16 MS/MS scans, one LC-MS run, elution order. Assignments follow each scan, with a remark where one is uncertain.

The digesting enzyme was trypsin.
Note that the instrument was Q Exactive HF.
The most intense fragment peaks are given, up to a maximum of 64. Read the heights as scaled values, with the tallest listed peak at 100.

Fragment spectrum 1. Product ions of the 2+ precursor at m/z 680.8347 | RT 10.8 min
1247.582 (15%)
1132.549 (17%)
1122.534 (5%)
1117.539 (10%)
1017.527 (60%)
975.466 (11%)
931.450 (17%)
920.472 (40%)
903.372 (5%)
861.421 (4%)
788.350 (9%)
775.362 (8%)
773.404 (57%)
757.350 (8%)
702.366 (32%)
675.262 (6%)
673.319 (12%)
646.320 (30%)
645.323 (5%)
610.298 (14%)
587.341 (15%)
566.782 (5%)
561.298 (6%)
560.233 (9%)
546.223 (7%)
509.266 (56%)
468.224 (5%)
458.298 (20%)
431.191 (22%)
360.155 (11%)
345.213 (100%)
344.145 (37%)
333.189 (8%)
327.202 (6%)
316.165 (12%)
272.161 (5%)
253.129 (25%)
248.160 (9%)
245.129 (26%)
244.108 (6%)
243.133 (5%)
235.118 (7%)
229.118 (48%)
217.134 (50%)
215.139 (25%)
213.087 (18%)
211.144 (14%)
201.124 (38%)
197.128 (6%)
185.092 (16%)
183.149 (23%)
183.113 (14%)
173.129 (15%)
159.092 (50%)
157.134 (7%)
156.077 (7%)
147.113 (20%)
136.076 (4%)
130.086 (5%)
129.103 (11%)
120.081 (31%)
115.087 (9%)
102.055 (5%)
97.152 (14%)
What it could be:
1. EIWGVEPSWEK picked at isotope +1 80%
2. something unlisted 20%
Neutral mass: 1359.655 Da (M+1 peak)
Ion assignments: 102.06 (a1), 129.10 (y1-18), 130.09 (y1-17), 147.11 (y1), 159.09 (immonium W), 215.14 (a2), 243.13 (b2), 468.22 (b4-18), 646.32 (y5), 757.35 (y6-18), 775.36 (y6), 931.45 (y8), 1117.54 (y9)

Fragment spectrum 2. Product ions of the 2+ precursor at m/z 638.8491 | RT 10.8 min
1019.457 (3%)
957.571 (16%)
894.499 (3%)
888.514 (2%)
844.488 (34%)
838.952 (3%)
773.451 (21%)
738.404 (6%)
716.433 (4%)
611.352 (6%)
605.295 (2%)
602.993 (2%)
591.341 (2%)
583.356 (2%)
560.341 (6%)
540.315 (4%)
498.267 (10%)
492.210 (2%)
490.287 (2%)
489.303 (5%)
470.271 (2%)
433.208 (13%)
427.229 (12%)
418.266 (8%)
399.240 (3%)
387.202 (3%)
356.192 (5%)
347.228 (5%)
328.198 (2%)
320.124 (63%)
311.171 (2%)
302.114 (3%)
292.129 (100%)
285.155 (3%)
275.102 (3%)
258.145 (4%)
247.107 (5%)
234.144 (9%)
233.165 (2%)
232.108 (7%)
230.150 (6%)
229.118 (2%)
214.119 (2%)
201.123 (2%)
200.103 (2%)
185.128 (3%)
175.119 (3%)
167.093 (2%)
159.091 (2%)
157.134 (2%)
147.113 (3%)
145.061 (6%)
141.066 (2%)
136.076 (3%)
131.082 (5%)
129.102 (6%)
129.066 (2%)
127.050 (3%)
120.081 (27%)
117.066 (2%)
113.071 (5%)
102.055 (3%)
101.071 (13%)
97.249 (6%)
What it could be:
1. [Carbamidomethyl]-DFIAGGVAAAISK 70%
2. something unlisted 30%
Neutral mass: 1275.684 Da
Ion assignments: 101.07 (int(AG-28)), 120.08 (immonium F), 129.07 (int(AG)), 129.10 (y1-18), 145.06 (a1), 147.11 (y1), 157.13 (int(IA-28)), 185.13 (int(IA)), 201.12 (int(IS)), 214.12 (int(GGV)), 234.14 (y2), 285.16 (int(AGGV)), 292.13 (a2), 302.11 (b2-18), 320.12 (b2), 347.23 (y3), 418.27 (y4), 433.21 (b3), 489.30 (y5), 560.34 (y6), 716.43 (y8), 773.45 (y9), 844.49 (y10), 957.57 (y11)

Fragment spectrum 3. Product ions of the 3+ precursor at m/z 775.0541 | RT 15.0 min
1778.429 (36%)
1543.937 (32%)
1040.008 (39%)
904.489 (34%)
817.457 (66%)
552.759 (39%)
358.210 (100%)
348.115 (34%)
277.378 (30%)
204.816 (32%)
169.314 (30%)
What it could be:
1. ELTEGSC[Carbamidomethyl]MLEVPIFKQFHR picked at isotope +2 50%
2. something unlisted 50%
Neutral mass: 2322.140 Da (M+2 peak)
Ion assignments: 358.21 (y5^2), 1040.01 (y17^2)

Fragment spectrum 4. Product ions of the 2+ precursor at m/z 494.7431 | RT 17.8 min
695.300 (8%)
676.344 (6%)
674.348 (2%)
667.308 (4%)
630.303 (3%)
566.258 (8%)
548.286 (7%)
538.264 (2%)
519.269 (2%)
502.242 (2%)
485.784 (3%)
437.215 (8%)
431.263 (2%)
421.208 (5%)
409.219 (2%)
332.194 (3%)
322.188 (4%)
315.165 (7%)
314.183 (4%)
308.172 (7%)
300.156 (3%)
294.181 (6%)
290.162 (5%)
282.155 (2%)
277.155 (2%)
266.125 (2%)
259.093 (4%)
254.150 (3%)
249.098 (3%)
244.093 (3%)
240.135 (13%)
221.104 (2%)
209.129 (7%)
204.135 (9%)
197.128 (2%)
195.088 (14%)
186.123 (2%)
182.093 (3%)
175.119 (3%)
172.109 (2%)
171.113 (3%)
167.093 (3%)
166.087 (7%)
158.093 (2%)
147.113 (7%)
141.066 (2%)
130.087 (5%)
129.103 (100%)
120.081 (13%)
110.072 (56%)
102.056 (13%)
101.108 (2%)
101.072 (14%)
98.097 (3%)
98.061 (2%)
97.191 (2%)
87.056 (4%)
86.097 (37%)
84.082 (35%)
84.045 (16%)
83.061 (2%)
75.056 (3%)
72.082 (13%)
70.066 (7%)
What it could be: no peptide assigned
Neutral mass: 987.472 Da

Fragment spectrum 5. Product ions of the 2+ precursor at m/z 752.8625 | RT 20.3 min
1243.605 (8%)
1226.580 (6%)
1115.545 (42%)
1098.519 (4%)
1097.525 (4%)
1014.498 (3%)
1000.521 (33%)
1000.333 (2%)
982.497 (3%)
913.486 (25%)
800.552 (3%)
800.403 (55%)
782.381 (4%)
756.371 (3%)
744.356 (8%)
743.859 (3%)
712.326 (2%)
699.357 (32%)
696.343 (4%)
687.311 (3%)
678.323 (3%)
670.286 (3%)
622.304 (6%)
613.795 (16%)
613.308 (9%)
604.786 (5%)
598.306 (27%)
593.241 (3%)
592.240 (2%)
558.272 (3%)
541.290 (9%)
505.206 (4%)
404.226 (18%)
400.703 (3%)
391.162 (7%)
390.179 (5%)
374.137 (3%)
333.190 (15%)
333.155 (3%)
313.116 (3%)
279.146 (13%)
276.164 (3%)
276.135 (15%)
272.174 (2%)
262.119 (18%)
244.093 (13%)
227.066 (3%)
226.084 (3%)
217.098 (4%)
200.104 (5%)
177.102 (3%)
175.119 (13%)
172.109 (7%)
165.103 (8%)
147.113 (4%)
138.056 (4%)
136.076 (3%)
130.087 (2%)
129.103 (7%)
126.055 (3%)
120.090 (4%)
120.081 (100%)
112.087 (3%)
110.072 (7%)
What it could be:
1. KM[Oxidation]GGDEFSEK[Trimethyl]YR 60%
2. NFQTPPM[Oxidation]PRMGGR 5%
3. something unlisted 35%
Neutral mass: 1503.710 Da
Ion assignments under the best match: 112.09 (immonium R-17), 120.08 (immonium F), 136.08 (immonium Y), 175.12 (y1), 276.14 (b2), 333.16 (b3), 390.18 (b4), 391.16 (b7^2), 505.21 (b5), 558.27 (y8^2), 743.86 (p-18^2), 744.36 (p-17^2), 982.50 (y7-18), 1000.52 (y7), 1097.53 (y8-18), 1098.52 (y8-17), 1115.55 (y8)

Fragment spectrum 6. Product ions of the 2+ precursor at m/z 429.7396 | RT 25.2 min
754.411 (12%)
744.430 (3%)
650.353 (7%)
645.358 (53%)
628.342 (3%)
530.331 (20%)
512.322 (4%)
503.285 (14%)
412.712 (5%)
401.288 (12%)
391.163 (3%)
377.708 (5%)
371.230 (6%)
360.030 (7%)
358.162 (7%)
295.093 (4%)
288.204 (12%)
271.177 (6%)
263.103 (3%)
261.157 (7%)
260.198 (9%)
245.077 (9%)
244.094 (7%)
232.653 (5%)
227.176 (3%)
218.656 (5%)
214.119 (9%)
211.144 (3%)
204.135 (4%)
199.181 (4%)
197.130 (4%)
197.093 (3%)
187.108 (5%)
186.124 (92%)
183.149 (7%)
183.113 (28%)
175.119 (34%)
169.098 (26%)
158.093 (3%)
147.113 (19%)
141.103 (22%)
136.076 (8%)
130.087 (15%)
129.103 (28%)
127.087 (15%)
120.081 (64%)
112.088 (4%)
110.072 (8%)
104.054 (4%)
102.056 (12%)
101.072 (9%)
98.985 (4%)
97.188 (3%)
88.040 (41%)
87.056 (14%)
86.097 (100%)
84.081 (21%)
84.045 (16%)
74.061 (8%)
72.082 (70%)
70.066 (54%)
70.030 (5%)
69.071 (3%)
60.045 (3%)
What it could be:
1. NVDELLR 35%
2. NVDEILR 30%
3. NVDEIIR 30%
Neutral mass: 857.465 Da
Ion assignments under the best match: 72.08 (immonium V), 84.05 (immonium E-18), 86.10 (immonium L/I), 87.06 (a1), 88.04 (immonium D), 102.06 (immonium E), 112.09 (immonium R-17), 158.09 (y1-17), 175.12 (y1), 186.12 (a2), 197.09 (b2-17), 199.18 (int(LL-28)), 214.12 (b2), 227.18 (int(LL)), 245.08 (int(DE)), 271.18 (y2-17), 288.20 (y2), 358.16 (int(DEL)), 401.29 (y3), 512.32 (y4-18), 530.33 (y4), 645.36 (y5), 744.43 (y6)

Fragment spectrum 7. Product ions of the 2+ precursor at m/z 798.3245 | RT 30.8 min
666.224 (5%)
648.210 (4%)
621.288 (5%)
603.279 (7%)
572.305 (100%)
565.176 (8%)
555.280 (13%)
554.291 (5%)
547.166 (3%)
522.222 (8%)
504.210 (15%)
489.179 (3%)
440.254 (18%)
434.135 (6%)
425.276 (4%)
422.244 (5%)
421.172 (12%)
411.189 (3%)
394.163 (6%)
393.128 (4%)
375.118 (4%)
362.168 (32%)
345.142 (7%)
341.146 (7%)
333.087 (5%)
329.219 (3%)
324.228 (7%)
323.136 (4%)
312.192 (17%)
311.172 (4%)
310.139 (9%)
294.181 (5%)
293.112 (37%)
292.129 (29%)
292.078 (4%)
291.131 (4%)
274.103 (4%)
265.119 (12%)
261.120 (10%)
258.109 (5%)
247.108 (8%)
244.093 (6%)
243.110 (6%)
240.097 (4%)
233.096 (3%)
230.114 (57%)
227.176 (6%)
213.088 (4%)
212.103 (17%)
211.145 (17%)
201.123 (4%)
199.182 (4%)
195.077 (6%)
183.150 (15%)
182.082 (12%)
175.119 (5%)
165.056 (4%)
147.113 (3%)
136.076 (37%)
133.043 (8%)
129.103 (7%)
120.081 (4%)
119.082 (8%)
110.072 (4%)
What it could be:
1. YEQTVTGDC[Carbamidomethyl]MTQY 99%
Formula: C66H98N16O26S2 | Theoretical neutral mass: 1594.6280 Da | Intensity explained: 32% | Backbone bonds with an ion: 7 of 12 | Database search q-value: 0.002 | Neutral mass: 1594.634 Da | Order taken from the database: Y1-E2, T6-M10
Ion assignments: 133.04 (immonium C(cam)), 136.08 (immonium Y), 182.08 (y1), 265.12 (a2), 274.10 (int(TGD)), 292.13 (y2-18), 293.11 (b2), 310.14 (y2), 333.09 (int(GDC[Carbamidomethyl])), 375.12 (int(C[Carbamidomethyl]MT-18)), 393.13 (int(C[Carbamidomethyl]MT)), 394.16 (y3-17), 411.19 (y3), 421.17 (b3), 434.14 (int(TGDC[Carbamidomethyl])), 504.21 (b4-18), 522.22 (b4), 603.28 (b5-18), 621.29 (b5)

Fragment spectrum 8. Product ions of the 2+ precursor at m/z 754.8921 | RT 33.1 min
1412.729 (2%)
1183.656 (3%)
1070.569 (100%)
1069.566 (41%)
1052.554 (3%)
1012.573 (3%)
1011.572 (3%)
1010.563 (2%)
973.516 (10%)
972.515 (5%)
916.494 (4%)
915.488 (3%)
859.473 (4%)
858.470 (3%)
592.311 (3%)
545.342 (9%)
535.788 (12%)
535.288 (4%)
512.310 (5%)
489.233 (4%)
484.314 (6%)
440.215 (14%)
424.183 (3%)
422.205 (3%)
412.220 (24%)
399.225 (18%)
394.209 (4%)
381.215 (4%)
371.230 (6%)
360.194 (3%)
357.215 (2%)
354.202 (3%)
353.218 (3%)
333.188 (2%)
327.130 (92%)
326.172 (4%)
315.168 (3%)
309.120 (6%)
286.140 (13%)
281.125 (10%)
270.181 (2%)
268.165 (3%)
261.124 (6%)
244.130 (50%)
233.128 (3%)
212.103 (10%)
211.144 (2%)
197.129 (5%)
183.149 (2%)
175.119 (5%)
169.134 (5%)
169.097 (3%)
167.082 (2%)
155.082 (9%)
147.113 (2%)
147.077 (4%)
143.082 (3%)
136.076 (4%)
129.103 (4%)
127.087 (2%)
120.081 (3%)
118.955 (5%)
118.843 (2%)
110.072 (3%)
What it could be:
1. PGGDIPGGPTDVLASR 99%
Formula: C64H105N19O23 | Theoretical neutral mass: 1507.7631 Da | Intensity explained: 47% | Backbone bonds with an ion: 10 of 15 | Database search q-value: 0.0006 | Neutral mass: 1507.770 Da | Order taken from the database: P1-G2, P9-D11, V12-L13, A14-S15
Ion assignments: 127.09 (a2), 155.08 (b2), 175.12 (y1), 212.10 (b3), 268.17 (int(IPG)), 286.14 (int(GDI)), 309.12 (b4-18), 326.17 (int(DIP)), 327.13 (b4), 333.19 (y3), 371.23 (int(VLAS)), 399.23 (int(DVLA)), 412.22 (a5), 422.21 (b5-18), 440.22 (b5), 535.29 (y11^2), 545.34 (y5), 858.47 (y8), 915.49 (y9), 972.52 (y10), 1069.57 (y11)

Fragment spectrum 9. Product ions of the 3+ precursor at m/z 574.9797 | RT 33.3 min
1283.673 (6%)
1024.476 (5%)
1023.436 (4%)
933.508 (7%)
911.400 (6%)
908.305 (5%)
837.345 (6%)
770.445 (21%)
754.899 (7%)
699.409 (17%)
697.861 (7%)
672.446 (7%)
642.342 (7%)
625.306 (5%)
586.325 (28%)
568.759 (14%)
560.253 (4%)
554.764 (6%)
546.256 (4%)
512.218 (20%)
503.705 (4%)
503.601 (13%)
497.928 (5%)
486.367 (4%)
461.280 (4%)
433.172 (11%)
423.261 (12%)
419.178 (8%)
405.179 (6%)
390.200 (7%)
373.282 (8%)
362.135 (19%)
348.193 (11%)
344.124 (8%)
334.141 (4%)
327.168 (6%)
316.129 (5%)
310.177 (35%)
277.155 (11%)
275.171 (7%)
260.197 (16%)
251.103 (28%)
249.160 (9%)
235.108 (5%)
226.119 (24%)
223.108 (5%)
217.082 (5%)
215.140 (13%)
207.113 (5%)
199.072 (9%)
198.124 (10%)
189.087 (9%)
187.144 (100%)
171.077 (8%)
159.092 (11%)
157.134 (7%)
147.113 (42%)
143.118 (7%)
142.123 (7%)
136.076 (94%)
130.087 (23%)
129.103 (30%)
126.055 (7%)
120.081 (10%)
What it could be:
1. TIPQASSDGH[Carbamidomethyl]WIIIK 65%
2. TIPQASSD[Carbamidomethyl]GHWIIIK 5%
3. something unlisted 30%
Neutral mass: 1721.917 Da
Ion assignments under the best match: 129.10 (y1-18), 130.09 (y1-17), 147.11 (y1), 159.09 (immonium W), 187.14 (y3^2), 215.14 (b2), 260.20 (y2), 373.28 (y3), 486.37 (y4), 503.60 (y13^3), 642.34 (y11^2), 672.45 (y5), 697.86 (y12-17^2), 754.90 (y13^2), 1283.67 (y11)

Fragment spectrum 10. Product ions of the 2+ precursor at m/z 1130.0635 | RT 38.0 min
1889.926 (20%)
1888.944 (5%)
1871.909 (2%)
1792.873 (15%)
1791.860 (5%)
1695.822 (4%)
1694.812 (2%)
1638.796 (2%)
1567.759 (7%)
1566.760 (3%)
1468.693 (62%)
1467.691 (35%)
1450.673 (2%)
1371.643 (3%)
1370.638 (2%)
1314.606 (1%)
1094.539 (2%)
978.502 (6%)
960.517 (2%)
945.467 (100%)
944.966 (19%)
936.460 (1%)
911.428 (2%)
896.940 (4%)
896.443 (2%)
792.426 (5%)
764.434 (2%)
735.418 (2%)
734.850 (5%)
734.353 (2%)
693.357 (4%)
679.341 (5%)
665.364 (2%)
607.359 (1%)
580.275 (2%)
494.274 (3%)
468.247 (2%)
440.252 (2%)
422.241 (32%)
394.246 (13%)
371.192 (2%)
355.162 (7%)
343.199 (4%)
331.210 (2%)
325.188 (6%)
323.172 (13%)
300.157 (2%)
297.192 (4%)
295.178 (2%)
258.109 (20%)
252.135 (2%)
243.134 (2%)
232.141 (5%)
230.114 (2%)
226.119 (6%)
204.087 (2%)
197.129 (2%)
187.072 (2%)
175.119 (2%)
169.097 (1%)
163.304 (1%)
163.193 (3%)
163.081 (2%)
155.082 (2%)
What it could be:
1. AGE[Methyl]VPPGAVPGGYDNEQLYVGR 25%
2. something unlisted 75%
Neutral mass: 2258.112 Da
Ion assignments: 175.12 (y1), 226.12 (int(PGA)), 232.14 (y2), 252.14 (int(PPG)), 300.16 (int(GE[Methyl]V)), 323.17 (int(PPGA)), 325.19 (int(PGAV)), 331.21 (y3), 343.20 (a4), 371.19 (b4), 422.24 (int(PPGAV)), 440.25 (a5), 468.25 (b5), 494.27 (y4), 607.36 (y5), 665.36 (a8), 693.36 (b8), 734.35 (y13^2), 735.42 (y6), 764.43 (a9), 792.43 (b9), 896.44 (y17^2), 896.94 (y17^2+i), 936.46 (y18-17^2), 944.97 (y18^2), 978.50 (y8), 1094.54 (y21^2), 1370.64 (y12), 1371.64 (y12+i), 1450.67 (y13-17), 1467.69 (y13), 1468.69 (y13+i), 1566.76 (y14), 1694.81 (y16), 1791.86 (y17), 1871.91 (y18-17)

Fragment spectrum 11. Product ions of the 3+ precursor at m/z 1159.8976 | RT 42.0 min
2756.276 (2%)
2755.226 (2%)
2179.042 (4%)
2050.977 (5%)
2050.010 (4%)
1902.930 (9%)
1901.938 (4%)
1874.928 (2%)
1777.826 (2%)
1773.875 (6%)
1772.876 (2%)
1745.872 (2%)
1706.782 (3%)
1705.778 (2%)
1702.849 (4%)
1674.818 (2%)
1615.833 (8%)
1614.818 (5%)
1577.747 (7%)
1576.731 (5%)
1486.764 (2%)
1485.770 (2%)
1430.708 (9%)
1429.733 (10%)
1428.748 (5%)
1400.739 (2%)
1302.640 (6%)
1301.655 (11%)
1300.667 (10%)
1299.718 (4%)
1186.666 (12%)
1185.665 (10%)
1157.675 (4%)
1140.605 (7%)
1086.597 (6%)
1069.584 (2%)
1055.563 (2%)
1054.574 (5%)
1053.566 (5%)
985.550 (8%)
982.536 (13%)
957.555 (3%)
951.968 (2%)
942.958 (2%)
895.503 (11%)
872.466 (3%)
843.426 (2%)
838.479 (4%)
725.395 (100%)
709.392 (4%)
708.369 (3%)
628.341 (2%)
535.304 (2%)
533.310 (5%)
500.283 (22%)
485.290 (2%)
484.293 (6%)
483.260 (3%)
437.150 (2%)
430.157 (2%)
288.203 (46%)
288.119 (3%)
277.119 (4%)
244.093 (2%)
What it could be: unassigned
Neutral mass: 3476.671 Da

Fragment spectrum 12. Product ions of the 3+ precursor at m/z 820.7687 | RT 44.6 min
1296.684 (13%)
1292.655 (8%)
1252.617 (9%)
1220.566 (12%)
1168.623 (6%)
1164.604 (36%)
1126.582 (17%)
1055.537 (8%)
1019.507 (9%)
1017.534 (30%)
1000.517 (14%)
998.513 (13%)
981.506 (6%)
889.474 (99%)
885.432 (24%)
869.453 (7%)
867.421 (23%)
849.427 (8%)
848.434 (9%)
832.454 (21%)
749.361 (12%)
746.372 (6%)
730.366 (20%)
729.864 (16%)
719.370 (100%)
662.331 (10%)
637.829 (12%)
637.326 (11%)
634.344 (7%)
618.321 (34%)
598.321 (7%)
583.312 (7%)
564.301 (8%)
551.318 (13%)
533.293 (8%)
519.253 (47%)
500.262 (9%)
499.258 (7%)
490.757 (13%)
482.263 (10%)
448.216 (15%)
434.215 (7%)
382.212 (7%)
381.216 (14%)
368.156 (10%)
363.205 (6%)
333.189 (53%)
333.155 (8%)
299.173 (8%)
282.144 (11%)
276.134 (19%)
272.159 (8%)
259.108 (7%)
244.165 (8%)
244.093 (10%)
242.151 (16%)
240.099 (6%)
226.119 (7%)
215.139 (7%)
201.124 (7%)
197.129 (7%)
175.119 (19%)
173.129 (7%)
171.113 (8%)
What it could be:
1. GLPPSVTTSGGVLQFQGITVADTGR picked at isotope +2 90%
2. GLPPSVTTSGGVLQ[Deamidated]FQGITVADTGR picked at isotope +1 10%
Formula: C107H176N30O36 | Theoretical neutral mass: 2457.2864 Da | Intensity explained: 65% | Backbone bonds with an ion: 13 of 24 | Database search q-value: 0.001 | Neutral mass: 2459.284 Da (M+2 peak) | Order taken from the database: G1-L2, P3-V6, T7-L13, T23-G24
Ion assignments under the best match: 171.11 (b2), 173.13 (int(VT-28)), 175.12 (y1), 197.13 (int(IT-18)), 201.12 (int(VT)), 215.14 (int(IT)), 242.15 (int(LQ)), 272.16 (int(GIT)), 276.13 (int(QF)), 282.14 (int(PPS)), 299.17 (int(QGI)), 333.16 (int(FQG)), 333.19 (y3), 381.22 (int(PPSV)), 448.22 (y4), 482.26 (int(PPSVT)), 500.26 (y10-18^2), 519.25 (y5), 551.32 (b6), 583.31 (int(PPSVTT)), 618.32 (y6), 637.83 (y12-18^2), 719.37 (y7), 832.45 (y8), 889.47 (y9), 1000.52 (y10-17), 1017.53 (y10), 1164.60 (y11), 1292.66 (y12)

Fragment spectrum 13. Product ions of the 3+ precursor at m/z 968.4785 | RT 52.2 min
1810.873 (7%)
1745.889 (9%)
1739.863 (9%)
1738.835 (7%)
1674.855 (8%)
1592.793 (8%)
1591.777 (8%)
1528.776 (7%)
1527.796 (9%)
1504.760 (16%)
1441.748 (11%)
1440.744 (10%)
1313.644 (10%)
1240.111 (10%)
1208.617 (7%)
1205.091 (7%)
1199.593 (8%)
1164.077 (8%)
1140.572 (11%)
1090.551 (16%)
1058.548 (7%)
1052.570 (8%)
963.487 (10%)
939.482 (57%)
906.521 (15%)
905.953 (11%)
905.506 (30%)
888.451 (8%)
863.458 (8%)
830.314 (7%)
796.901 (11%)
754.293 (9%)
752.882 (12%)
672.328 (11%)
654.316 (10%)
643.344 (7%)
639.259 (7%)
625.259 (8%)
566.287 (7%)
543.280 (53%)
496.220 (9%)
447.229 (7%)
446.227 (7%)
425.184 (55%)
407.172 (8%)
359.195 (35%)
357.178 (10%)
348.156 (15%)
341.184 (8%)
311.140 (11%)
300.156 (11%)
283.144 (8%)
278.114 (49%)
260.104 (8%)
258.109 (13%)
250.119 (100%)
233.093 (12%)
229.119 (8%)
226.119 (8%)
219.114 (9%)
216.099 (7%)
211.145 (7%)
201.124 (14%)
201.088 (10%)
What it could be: unassigned
Neutral mass: 2902.414 Da

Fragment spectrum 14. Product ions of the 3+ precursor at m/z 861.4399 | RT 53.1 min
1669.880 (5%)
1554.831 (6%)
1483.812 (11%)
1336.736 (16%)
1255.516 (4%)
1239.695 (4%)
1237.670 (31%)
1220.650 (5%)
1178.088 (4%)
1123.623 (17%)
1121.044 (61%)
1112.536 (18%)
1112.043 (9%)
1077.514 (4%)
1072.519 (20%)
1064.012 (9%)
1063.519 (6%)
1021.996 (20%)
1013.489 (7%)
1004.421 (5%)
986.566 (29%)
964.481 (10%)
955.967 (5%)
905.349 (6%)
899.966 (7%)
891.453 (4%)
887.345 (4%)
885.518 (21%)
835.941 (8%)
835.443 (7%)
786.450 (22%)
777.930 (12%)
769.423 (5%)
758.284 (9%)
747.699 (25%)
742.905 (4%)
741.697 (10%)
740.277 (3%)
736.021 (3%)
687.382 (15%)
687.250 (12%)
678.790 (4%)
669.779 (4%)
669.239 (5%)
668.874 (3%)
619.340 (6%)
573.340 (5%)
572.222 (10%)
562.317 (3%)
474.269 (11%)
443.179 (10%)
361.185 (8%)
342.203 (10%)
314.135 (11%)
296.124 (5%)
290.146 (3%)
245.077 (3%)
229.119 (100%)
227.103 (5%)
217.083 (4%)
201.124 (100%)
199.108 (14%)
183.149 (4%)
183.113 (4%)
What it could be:
1. N[Deamidated]LLPTDEEDAFVNHTVVNVLADR 90%
Formula: C112H176N30O40 | Theoretical neutral mass: 2581.2660 Da | Intensity explained: 89% | Backbone bonds with an ion: 20 of 22 | Neutral mass: 2581.298 Da | Order taken from the database: N1-L2, D22-R23
Ion assignments: 199.11 (int(PT)), 201.12 (a2), 217.08 (int(TD)), 229.12 (b2), 245.08 (int(DE)), 290.15 (y2), 296.12 (int(PTD-18)), 314.14 (int(PTD)), 342.20 (b3), 361.19 (y3), 443.18 (int(PTDE)), 474.27 (y4), 562.32 (y10^2), 572.22 (int(PTDEE)), 573.34 (y5), 619.34 (y11^2), 668.87 (y12^2), 687.25 (int(PTDEED)), 687.38 (y6), 747.70 (y20^3), 769.42 (y7-17), 777.93 (y14^2), 786.45 (y7), 835.44 (y15^2), 835.94 (y15^2+i), 885.52 (y8), 891.45 (y16-17^2), 899.97 (y16^2), 955.97 (y17-17^2), 964.48 (y17^2), 986.57 (y9), 1013.49 (y18-17^2), 1022.00 (y18^2), 1063.52 (y19-18^2), 1064.01 (y19-17^2), 1072.52 (y19^2), 1112.04 (y20-18^2), 1112.54 (y20-17^2), 1121.04 (y20^2), 1123.62 (y10), 1220.65 (y11-17), 1237.67 (y11), 1336.74 (y12), 1483.81 (y13), 1554.83 (y14), 1669.88 (y15)

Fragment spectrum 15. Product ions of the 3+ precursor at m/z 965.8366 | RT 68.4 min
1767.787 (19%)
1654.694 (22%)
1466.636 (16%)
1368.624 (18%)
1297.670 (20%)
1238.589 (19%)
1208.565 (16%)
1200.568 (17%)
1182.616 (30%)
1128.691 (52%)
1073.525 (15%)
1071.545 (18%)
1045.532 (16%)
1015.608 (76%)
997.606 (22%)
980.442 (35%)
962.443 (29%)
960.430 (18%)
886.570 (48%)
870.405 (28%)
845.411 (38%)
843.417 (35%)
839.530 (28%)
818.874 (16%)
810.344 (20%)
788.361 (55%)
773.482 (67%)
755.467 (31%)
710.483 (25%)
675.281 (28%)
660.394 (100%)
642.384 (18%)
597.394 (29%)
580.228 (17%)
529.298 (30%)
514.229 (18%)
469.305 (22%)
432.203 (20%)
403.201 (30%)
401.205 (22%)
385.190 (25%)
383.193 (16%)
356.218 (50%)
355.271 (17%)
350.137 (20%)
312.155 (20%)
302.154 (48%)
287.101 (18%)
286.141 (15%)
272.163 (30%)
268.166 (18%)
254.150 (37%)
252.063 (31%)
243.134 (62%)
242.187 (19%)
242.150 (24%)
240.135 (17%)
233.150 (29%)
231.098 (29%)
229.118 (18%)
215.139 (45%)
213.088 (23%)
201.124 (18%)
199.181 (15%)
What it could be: no peptide assigned
Neutral mass: 2894.488 Da

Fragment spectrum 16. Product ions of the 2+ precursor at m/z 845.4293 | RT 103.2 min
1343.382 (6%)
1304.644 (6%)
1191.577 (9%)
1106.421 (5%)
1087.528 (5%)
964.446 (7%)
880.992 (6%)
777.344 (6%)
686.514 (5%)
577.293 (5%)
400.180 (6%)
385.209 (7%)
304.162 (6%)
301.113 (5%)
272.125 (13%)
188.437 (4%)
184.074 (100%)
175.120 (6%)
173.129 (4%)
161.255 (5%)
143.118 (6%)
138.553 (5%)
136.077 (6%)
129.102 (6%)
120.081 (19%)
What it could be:
1. EAALIQVTMDIAEER picked at isotope +1 90%
Formula: C71H121N19O26S | Theoretical neutral mass: 1687.8451 Da | Intensity explained: 21% | Backbone bonds with an ion: 6 of 14 | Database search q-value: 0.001 | Neutral mass: 1688.844 Da (M+1 peak) | Order taken from the database: E1-A3, Q6-V7, T8-E13
Ion assignments: 175.12 (y1), 272.13 (b3), 304.16 (y2), 385.21 (b4), 964.45 (y8), 1191.58 (y10), 1304.64 (y11)